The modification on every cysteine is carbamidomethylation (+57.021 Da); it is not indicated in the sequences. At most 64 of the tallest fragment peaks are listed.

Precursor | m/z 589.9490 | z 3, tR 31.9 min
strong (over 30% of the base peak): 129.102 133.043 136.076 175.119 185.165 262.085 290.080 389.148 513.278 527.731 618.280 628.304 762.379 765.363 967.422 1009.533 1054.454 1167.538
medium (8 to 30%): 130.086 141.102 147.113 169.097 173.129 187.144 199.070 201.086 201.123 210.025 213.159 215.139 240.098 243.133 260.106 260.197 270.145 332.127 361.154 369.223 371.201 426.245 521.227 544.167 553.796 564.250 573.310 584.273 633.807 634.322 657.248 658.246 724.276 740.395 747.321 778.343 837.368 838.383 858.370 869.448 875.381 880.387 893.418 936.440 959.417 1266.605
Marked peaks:
133.043  Imm-C(cam)
175.119  y1+
185.165  a2+
213.159  b2+
369.223  y3+
389.148  int. VCE
426.245  y4+
513.278  y5+
527.731  y10++
584.273  y11++
628.304  y6+
633.807  y12++
765.363  y7+
778.343  y14++
880.387  y8+
967.422  y9+
1054.454  y10+
1167.538  y11+
1266.605  y12+
Suggested sequence: IVCEVLSSDHDSGPPR (confident)
Modified residues: only the fixed ones; Error: -0.3 ppm; Bond coverage: 12 of 15; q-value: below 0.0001; Protein: Coiled-coil domain-containing protein 14 (JEQ12_001430, A0A836D8K0); Species: Ovis aries; Neutral mass: 1766.825 Da; Residues the ladder does not order: I1-V2, C3-E4

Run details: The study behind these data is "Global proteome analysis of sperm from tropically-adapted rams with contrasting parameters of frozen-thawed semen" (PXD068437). The biological source of the sample is Ovis aries. Washed sperm lysed in urea buffer, acetone-precipitated, reduced with DTT, alkylated with iodoacetamide, trypsin digested, C18 desalted; nano-UHPLC C18 with 170 min gradient, Q Exactive Plus, positive-mode DDA top-20 HCD, technical duplicates. Recorded for this sample: strain: hair sheep. The protein sample was treated with trypsin for digestion. For these measurements the instrument was Q Exactive Plus.